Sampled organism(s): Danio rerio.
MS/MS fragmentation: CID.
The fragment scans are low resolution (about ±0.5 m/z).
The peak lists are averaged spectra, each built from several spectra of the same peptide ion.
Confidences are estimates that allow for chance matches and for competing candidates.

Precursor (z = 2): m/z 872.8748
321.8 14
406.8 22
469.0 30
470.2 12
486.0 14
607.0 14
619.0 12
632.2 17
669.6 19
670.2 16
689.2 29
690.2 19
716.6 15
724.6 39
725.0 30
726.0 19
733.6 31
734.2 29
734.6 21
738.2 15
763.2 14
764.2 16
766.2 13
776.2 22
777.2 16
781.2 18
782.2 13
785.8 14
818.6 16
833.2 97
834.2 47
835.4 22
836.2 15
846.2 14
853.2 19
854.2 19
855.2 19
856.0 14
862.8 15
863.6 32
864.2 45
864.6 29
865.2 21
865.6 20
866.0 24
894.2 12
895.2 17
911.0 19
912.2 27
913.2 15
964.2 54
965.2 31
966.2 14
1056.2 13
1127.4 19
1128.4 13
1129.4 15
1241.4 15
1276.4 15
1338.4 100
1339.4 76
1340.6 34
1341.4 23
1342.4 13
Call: YDQPNYMGSGYFFR (very strong)
Modified residues: none
Elemental formula: C81H105N19O23S
Bonds covered: 10 of 13
Residues the ladder does not order: Y1-D2, F12-R14
Peak annotations:
mz,ion
469.0,y3
632.2,y4
689.2,y5
776.2,y6
833.2,y7
964.2,y8
1127.4,y9
1241.4,y10
1338.4,y11
669.6,y11^2
733.6,y12^2
781.2,b6
912.2,b7
1056.2,b9
1276.4,b11
486.0,b4-18
763.2,b6-18
764.2,b6-17
894.2,b7-18
895.2,b7-17
863.6,prec-18^2
834.2,y7 isotope
913.2,b7 isotope
965.2,y8 isotope
1128.4,y9 isotope
1339.4,y11 isotope